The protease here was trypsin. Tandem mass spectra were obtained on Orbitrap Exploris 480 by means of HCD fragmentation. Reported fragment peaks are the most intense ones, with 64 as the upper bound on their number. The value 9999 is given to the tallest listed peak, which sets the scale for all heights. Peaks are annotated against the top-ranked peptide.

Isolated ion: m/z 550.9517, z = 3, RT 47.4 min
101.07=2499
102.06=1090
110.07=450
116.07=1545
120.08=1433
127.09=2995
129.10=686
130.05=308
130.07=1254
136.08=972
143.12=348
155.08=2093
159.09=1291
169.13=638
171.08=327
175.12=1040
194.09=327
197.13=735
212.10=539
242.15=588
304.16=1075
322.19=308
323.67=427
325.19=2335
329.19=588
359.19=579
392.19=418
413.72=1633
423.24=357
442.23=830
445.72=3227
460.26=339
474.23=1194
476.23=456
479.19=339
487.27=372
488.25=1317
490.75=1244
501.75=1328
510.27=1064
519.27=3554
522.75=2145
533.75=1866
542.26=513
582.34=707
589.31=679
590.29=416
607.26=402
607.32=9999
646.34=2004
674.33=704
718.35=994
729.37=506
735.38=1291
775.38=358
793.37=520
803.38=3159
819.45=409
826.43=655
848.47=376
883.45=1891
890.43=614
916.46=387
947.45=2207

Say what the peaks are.
101.07 imm. Q | 102.06 imm. E | 120.08 imm. F | 136.08 imm. Y | 159.09 imm. W | 169.13 a2 | 175.12 y1 | 197.13 b2 | 242.15 internal IQ | 304.16 y5^2 | 322.19 y2 | 325.19 b3 | 359.19 y6-H2O^2 | 423.24 y3 | 460.26 a4 | 479.19 internal YWE | 488.25 b4 | 510.27 y4 | 589.31 y5-H2O | 590.29 y5-NH3 | 607.26 internal QYWE | 607.32 y5 | 646.34 a5 | 674.33 b5 | 718.35 y6-NH3 | 735.38 y6 | 775.38 a6 | 803.38 b6 | 848.47 y7 | 916.46 b7

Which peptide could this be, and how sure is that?
  PVQYWEIQPSTFR	secure